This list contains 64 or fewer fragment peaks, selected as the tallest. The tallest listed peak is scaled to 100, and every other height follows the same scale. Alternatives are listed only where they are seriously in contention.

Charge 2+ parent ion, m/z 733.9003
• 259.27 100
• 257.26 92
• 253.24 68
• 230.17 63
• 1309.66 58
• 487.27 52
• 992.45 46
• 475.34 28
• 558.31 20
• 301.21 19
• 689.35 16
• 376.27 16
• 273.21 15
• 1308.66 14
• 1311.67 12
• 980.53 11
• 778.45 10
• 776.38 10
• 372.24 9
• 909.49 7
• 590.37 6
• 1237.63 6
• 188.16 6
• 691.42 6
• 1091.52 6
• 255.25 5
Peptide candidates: {"[+229.1629]-AADAMSTDVK[+229.1629]": 0.99}
Modifications: a TMT 6/10/11-plex tag on the N-terminus and a TMT 6/10/11-plex tag on K10
Monoisotopic mass: 1465.7852 Da
Explained intensity: 48%
Bond coverage: 9 of 9
Protein: Protein disulfide-isomerase (MGAL_10B041861, A0A8B6G1S8)
Location: 166-175
Neutral mass: 1465.786 Da
Explained peaks:
230.17  tag ion
273.21  a1
301.21  b1
372.24  b2
376.27  y1
475.34  y2
487.27  b3
558.31  b4
590.37  y3
689.35  b5
691.42  y4
776.38  b6
778.45  y5
909.49  y6
980.53  y7
992.45  b8
1091.52  b9

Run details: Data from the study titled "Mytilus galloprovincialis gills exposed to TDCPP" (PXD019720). Material from Mytilus galloprovincialis was analysed. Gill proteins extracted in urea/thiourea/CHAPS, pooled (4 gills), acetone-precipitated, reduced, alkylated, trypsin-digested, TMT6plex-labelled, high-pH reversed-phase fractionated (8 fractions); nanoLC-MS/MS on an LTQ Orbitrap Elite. Recorded for this sample: run type: fraction series; material: gills; mixed conditions: control, solvent control (acetone) and TDCPP 10 µg/L at 7 and 28 days; extract: high pH reversed-phase peptide fraction; fraction: fraction 3. Proteins were subjected to digestion with trypsin. Instrument | LTQ Orbitrap Elite.